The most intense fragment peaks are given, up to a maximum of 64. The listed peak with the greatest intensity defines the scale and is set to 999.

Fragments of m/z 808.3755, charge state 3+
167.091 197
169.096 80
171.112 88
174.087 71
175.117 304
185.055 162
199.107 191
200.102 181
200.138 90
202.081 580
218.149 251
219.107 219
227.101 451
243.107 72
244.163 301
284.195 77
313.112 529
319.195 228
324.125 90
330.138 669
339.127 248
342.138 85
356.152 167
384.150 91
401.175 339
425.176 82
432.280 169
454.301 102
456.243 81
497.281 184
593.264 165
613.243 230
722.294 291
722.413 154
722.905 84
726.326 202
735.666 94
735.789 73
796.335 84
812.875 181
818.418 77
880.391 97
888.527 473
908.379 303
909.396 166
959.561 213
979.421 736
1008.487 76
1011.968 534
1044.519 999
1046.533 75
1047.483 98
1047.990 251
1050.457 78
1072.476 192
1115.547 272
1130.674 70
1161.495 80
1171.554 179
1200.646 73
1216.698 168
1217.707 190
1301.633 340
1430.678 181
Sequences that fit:
* SNQAPAETH(+57.02)EWAPEEQELTAK, probability 0.75
* SNQAPAETHE(+57.02)WAPEEQELTAK, probability 0.10
Protein's organism: Phaeodactylum tricornutum | Measured neutral mass: 2422.105 Da
Explained peaks (top candidate): 169.096 is AP internal | 174.087 is a2+ | 185.055 is b2-NH3+ | 199.107 is PE-CO internal | 200.102 is QA internal | 200.138 is y2-H2O+ | 202.081 is b2+ | 218.149 is y2+ | 227.101 is PE internal | 243.107 is NQ internal | 313.112 is b3-NH3+ | 319.195 is y3+ | 330.138 is b3+ | 384.150 is b4-NH3+ | 401.175 is b4+ | 425.176 is ETH(+57.02) internal | 432.280 is y4+ | 593.264 is PAETH(+57.02) internal | 613.243 is PEEQE internal | 726.326 is PEEQEL internal | 812.875 is y13++ | 818.418 is y7+ | 1011.968 is y17++ | 1044.519 is y9+ | 1047.483 is y18++ | 1115.547 is y10+ | 1301.633 is y11+ | 1430.678 is y12+

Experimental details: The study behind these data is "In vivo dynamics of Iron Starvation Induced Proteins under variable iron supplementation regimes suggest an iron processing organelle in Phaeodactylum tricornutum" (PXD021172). Sampled organism(s): Phaeodactylum tricornutum. Conditions of this sample: material: cells. Cleaved with trypsin. The data come from Q Exactive Plus.